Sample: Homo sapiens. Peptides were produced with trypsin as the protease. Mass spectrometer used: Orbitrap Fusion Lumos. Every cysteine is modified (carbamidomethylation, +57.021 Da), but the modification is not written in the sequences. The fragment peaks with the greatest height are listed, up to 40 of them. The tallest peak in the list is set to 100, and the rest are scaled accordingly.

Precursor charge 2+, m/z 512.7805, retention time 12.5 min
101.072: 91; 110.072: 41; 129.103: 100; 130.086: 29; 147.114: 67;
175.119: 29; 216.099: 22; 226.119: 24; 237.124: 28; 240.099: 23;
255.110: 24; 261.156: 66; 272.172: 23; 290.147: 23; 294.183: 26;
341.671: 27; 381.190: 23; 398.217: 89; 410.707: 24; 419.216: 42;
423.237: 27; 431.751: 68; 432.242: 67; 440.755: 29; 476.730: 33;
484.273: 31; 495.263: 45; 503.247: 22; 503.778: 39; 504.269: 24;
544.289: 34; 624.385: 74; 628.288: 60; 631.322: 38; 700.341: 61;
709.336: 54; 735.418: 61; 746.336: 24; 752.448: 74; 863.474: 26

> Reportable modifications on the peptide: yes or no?
No.

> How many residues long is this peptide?
Residues: 9.

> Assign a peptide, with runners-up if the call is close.
GSQQLLHNK (99%)

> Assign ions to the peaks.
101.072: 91 Q immonium; 110.072: 41 H immonium; 129.103: 100 y1-H2O; 130.086: 29 y1-NH3; 147.114: 67 y1;
175.119: 29 unassigned; 216.099: 22 SQ internal; 226.119: 24 unassigned; 237.124: 28 unassigned; 240.099: 23 unassigned;
255.110: 24 b3-H2O; 261.156: 66 y2; 272.172: 23 unassigned; 290.147: 23 unassigned; 294.183: 26 unassigned;
341.671: 27 unassigned; 381.190: 23 y3-NH3; 398.217: 89 y3; 410.707: 24 unassigned; 419.216: 42 unassigned;
423.237: 27 unassigned; 431.751: 68 unassigned; 432.242: 67 y7-NH3++; 440.755: 29 y7++; 476.730: 33 unassigned;
484.273: 31 y8++; 495.263: 45 unassigned; 503.247: 22 unassigned; 503.778: 39 p-H2O++; 504.269: 24 p-NH3++;
544.289: 34 unassigned; 624.385: 74 y5; 628.288: 60 unassigned; 631.322: 38 unassigned; 700.341: 61 unassigned;
709.336: 54 unassigned; 735.418: 61 y6-NH3; 746.336: 24 unassigned; 752.448: 74 y6; 863.474: 26 y7-NH3